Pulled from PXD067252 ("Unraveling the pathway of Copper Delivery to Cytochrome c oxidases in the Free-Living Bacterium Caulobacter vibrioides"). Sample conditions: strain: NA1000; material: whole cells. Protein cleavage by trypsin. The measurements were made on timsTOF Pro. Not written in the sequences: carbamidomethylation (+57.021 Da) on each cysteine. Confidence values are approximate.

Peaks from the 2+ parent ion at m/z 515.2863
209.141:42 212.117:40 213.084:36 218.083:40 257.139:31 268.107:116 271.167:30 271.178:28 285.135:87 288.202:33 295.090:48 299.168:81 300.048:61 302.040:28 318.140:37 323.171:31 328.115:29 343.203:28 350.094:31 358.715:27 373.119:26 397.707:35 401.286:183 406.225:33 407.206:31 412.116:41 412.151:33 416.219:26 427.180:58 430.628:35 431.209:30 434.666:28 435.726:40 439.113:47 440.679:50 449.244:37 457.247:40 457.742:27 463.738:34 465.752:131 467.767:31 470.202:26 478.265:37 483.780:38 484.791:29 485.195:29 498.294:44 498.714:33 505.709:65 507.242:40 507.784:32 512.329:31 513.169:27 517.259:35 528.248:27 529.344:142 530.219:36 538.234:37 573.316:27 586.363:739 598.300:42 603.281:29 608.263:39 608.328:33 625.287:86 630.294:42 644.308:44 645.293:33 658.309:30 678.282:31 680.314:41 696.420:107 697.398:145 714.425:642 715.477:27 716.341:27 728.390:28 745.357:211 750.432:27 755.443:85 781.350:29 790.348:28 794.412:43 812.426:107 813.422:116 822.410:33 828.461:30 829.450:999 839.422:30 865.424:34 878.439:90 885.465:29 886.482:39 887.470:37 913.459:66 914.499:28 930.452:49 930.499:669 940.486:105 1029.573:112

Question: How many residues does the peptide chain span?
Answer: Length: 9 residues.

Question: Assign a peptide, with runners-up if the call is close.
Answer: VTDQGQLIR
ID confidence: high, 99%

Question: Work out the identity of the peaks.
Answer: y_2 at 288.202 | y_3 at 401.286 | y_4 at 529.344 | y_5 at 586.363 | y_6 at 714.425 | y_7 at 829.450 | y_8 at 930.499 | y_8(2+) at 465.752 | y_2-NH3 at 271.178 | y_6-NH3 at 697.398 | y_7-NH3 at 812.426 | y_7-H2O(2+) at 406.225 | b_4-NH3 at 427.180 | prec at 1029.573 | int GQL at 299.168

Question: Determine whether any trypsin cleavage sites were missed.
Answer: No missed sites.

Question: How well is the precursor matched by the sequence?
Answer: The error is -3.3 ppm relative to the theoretical m/z of 515.2880.

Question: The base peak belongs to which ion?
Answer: m/z 829.450 is assigned as y_7, that is, the last 7 residues (DQGQLIR), charge 1+.